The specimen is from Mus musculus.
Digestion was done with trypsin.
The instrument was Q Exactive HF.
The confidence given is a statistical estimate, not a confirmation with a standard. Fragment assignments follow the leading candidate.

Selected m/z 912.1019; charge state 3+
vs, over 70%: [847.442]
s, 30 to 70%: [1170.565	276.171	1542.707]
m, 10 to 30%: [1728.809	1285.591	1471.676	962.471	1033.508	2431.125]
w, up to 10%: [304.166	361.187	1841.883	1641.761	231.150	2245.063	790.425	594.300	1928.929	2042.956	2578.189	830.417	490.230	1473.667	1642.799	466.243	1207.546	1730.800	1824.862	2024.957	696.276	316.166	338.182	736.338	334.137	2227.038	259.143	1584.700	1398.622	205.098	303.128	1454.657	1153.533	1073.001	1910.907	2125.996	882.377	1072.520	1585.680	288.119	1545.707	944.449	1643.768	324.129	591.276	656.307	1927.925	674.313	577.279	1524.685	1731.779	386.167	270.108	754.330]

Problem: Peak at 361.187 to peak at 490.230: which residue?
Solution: The distance between the peaks is 129.043, which fits the residue mass of glutamate (E), 129.043.

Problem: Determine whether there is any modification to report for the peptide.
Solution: Yes: carbamidomethylation on the N-terminus.

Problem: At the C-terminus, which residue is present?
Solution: That is arginine (R).

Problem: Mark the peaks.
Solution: int(FG) = 205.098 | int(DGP) = 270.108 | a2 = 276.171 | int(GET) = 288.119 | int(TNS) = 303.128 | b2 = 304.166 | int(DHA) = 324.129 | int(FGE) = 334.137 | y2 = 338.182 | b3 = 361.187 | y3 = 466.243 | b4 = 490.230 | y4-NH3 = 577.279 | b5 = 591.276 | y4 = 594.300 | b6-H2O = 674.313 | y12++ = 736.338 | y6 = 790.425 | y7-NH3 = 830.417 | y7 = 847.442 | y8-H2O = 944.449 | y8 = 962.471 | y9 = 1033.508 | y19++ = 1072.520 | y10-NH3 = 1153.533 | y10 = 1170.565 | y22-NH3++ = 1207.546 | y11 = 1285.591 | y12-NH3 = 1454.657 | y12 = 1471.676 | y13-H2O = 1524.685 | y13 = 1542.707 | y14 = 1641.761 | y15 = 1728.809 | y16-NH3 = 1824.862 | y16 = 1841.883 | y17-H2O = 1910.907 | y17 = 1928.929 | y18-H2O = 2024.957 | y18 = 2042.956 | y19-H2O = 2125.996 | y20-H2O = 2227.038 | y20 = 2245.063 | y22 = 2431.125 | y23 = 2578.189

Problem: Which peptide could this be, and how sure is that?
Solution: (cam)-VFGETTNSLSVAWDHADGPVQQYR, 0.85; alternatively something else, 0.15

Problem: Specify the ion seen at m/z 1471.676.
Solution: The ion observed at m/z 1471.676 is y12. It represents the last 12 residues (WDHADGPVQQYR), charge 1+.

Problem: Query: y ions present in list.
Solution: y2, y3, y4, y6, y7, y8, y9, y10, y11, y12, y13, y14, y15, y16, y17, y18, y19, y20, y22 and y23.

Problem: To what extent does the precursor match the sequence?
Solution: Taking 912.1000 as the calculated m/z, the error equals +2.0 ppm.